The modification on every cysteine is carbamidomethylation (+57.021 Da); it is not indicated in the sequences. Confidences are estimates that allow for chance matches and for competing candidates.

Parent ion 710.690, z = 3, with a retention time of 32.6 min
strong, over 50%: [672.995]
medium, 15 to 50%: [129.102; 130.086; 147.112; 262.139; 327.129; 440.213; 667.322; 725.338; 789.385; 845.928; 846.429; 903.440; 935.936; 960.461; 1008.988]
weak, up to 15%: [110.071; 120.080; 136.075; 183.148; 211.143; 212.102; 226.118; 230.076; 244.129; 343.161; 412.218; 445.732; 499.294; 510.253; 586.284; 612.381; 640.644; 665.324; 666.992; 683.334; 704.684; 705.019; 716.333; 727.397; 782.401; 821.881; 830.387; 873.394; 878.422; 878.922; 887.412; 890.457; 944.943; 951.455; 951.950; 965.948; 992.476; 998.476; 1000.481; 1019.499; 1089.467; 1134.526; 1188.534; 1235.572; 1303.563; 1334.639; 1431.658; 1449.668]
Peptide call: IPNDLKDVTDEERETIDK [very high]
Molecular formula: C89H148N24O36
Calculated monoisotopic mass: 2129.0488 Da
Explained intensity: 79%
Backbone bonds with an ion: 14 of 17
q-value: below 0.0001
Precursor neutral mass: 2129.048 Da
Labelled peaks:
ion	m/z
y1	147.112
y2	262.139
y7	890.457
y7++	445.732
y8	1019.499
y8++	510.253
y9	1134.526
y10	1235.572
y11	1334.639
y12	1449.668
y12++	725.338
y13++	789.385
y14++	845.928
y15++	903.440
y16++	960.461
y16+++	640.644
y17++	1008.988
y17+++	672.995
b2	211.143
b4	440.213
b15++	878.422
b17++	992.476
y1-H2O	129.102
y1-NH3	130.086
y2-H2O	244.129
y12-H2O	1431.658
y12-H2O++	716.333
y16-H2O++	951.455
y16-NH3++	951.950
y17-NH3++	1000.481
a2	183.148
a4	412.218
prec-H2O+++	704.684
prec-NH3+++	705.019
int. PN	212.102
int. ND	230.076
int. PND	327.129
int. NDL	343.161
int. PNDLKD	683.334
y14++ isotope	846.429
b15++ isotope	878.922

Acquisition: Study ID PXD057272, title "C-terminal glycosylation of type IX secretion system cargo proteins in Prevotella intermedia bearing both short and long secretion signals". Species sampled: Prevotella intermedia ATCC 25611 = DSM 20706. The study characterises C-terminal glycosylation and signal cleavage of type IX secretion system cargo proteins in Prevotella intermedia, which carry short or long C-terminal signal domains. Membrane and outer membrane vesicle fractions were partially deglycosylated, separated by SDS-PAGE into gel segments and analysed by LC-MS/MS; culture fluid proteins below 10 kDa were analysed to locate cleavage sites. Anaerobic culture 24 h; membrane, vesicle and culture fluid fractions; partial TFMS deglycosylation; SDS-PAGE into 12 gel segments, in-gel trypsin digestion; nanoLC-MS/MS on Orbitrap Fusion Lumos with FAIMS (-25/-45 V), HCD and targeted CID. The sample: strain: ATCC 25611; medium: brain-heart infusion and tryptic soy broth with hemin, vitamin K and cysteine; time: 24 h growth. The protein sample was treated with trypsin for digestion. Data were collected on Orbitrap Fusion Lumos.